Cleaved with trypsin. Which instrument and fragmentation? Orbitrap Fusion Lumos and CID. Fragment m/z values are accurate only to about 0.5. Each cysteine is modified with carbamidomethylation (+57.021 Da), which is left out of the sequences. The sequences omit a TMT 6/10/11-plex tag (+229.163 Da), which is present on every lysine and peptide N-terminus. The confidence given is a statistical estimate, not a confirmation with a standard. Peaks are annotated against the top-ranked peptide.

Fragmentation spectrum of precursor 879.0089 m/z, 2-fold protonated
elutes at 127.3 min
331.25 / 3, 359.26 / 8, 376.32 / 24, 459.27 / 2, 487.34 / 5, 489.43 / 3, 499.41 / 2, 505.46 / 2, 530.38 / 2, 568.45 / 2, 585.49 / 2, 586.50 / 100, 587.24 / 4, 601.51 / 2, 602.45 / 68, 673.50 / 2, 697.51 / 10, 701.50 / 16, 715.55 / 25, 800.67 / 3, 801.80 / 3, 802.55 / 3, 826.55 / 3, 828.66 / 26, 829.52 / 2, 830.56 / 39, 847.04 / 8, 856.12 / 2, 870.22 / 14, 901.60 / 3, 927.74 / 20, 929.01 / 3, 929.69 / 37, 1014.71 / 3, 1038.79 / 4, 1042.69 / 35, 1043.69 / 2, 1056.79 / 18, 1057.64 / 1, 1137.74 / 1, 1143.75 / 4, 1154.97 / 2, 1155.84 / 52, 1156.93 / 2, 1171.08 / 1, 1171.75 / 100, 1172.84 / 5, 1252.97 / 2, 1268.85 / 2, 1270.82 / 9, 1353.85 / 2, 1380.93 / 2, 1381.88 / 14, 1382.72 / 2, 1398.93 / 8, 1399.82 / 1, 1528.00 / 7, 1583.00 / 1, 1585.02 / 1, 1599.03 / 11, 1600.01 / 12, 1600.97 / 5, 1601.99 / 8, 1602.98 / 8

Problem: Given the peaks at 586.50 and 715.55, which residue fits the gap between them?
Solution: Here the gap is 129.05, a match for glutamate (E) with its residue mass of 129.04.

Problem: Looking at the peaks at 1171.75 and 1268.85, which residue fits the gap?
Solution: Gap of 97.10 observed, consistent with residue mass 97.05 for proline (P).

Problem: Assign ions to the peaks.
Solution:
376.32: y1
489.43: y2
586.50: y3
715.55: y4
828.66: y5
927.74: y6
1056.79: y7
1155.84: y8
1270.82: y9
1398.93: y10
359.26: b1
487.34: b2
602.45: b3
701.50: b4
830.56: b5
929.69: b6
1042.69: b7
1171.75: b8
1268.85: b9
1381.88: b10
697.51: y4-H2O
1038.79: y7-H2O
1252.97: y9-H2O
1380.93: y10-H2O
585.49: b3-NH3
331.25: a1
901.60: a6
1014.71: a7
1143.75: a8
870.22: precursor-H2O++
829.52: y5 M+1
1043.69: b7 M+1
1057.64: y7 M+1
1156.93: y8 M+1
1172.84: b8 M+1
1382.72: b10 M+1
1399.82: y10 M+1

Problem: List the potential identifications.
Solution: {"EQDVEVLEPLK": "very high, 99%"}

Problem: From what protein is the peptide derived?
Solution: Nucleosome-remodeling factor subunit BPTF (BPTF, Q12830), residues 1449 to 1459.

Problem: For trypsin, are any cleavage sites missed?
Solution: Missed cleavages: none.

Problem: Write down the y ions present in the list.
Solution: y1, y2, y3, y4, y5, y6, y7, y8, y9 and y10.

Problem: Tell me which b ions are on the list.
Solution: b1, b2, b3, b4, b5, b6, b7, b8, b9 and b10.